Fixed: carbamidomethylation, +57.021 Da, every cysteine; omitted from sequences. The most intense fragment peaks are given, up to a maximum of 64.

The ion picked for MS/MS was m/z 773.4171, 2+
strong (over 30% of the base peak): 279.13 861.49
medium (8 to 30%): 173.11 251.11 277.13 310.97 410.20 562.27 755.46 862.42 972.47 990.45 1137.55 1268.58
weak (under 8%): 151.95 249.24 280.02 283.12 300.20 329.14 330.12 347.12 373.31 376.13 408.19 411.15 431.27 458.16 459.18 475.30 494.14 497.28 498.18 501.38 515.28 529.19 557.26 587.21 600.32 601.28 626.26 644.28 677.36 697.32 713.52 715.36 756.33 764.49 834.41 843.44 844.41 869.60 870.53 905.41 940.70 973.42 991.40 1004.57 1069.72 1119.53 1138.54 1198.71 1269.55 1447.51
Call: EAFEEAGVLVKPTR [probable, 90%]
Elemental formula: C69H112N18O22; Mass error: -0.1 ppm; Explained intensity: 13%; Bond coverage: 8 of 13; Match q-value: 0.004; Neutral mass: 1544.820 Da
Peak identities: 173.11 a2 | 373.31 y3 | 501.38 y4 | 600.32 y5 | 677.36 b6 | 713.52 y6 | 764.49 precursor-H2O++ | 869.60 y8 | 870.53 y8 isotope | 940.70 y9 | 1069.72 y10 | 1198.71 y11

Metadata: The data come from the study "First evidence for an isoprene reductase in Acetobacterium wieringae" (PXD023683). Recorded for this sample: organism: enrichment culture (Acetobacterium wieringae and Comamonas sp.); material: cells; medium: H2/bicarbonate minimal medium; treatment: isoprene; time: 10 days. The peptides come from proteins digested with trypsin. Fragmentation: HCD; instrument: Orbitrap Fusion Lumos. Fragment m/z values are accurate only to about 0.5.